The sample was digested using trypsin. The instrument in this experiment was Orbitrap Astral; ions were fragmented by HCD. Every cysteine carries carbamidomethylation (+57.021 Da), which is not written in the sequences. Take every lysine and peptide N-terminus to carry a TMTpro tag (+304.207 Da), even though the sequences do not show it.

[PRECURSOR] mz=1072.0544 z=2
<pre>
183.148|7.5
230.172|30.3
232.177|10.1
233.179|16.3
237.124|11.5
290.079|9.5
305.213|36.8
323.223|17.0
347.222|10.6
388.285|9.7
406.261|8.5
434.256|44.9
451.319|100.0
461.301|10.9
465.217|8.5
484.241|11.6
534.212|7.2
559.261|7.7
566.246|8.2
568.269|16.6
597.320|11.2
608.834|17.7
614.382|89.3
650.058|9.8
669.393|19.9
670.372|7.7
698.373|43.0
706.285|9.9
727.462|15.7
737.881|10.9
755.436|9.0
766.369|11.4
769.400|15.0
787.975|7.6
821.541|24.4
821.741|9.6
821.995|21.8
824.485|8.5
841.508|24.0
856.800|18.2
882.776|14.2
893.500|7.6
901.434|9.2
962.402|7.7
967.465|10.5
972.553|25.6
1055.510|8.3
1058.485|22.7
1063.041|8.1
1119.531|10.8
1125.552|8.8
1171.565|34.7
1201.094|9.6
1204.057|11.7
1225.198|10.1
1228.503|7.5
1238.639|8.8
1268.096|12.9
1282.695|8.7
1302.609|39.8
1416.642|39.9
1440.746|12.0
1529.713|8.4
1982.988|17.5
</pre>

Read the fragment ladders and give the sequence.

Precursor m/z 1072.0544 at 2+ works out to 2142.094 Da neutral mass.

With water plus a proton (19.018) as the starting point, the y ladder from the C-terminus reads:
y1 451.319: +432.301 = K(+304.21)
y2 614.382: +163.063 = Y
y3 727.462: +113.080 = L/I
y4 841.508: +114.046 = N
y5 972.553: +131.045 = M
Subtracting the last y ion from MH+: 1170.55 = a gap, left open

In the b series, reading runs from the N-terminus and begins at a proton (1.007):
b1 434.256: +433.249 = E with the terminal +304.21
b2 597.320: +163.064 = Y
b3 698.373: +101.053 = T
b4 769.400: +71.027 = A
b6 1058.485: +289.085 = possibly C(+57.02) + E (order not shown)
b7 1171.565: +113.080 = L/I
b8 1302.609: +131.044 = M
b9 1416.642: +114.033 = N
b10 1529.713: +113.071 = L/I
Between the last b ion and the whole peptide (MH+ - H2O): 595.38 = possibly K(+304.21) + Y (order not shown)

Reading, N- to C-terminus: EYTA{289.085}LMNLYK (unresolved stretches are given as masses). L stands for leucine or isoleucine, which have the same mass.

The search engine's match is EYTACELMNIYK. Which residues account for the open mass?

289.085 Da is C(cam)E, whose residues add up to 289.073.
The whole peptide comes to 2142.099 Da, against 2142.094 measured.

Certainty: high
Marked peaks: 290.079 internal-CE; 305.213 whole tag; 406.261 a1; 434.256 b1; 451.319 y1; 597.320 b2; 614.382 y2; 670.372 a3; 698.373 b3; 727.462 y3; 769.400 b4; 824.485 y4-NH3; 841.508 y4; 972.553 y5; 1058.485 b6; 1063.041 precursor-H2O^2; 1171.565 b7; 1302.609 b8; 1416.642 b9; 1529.713 b10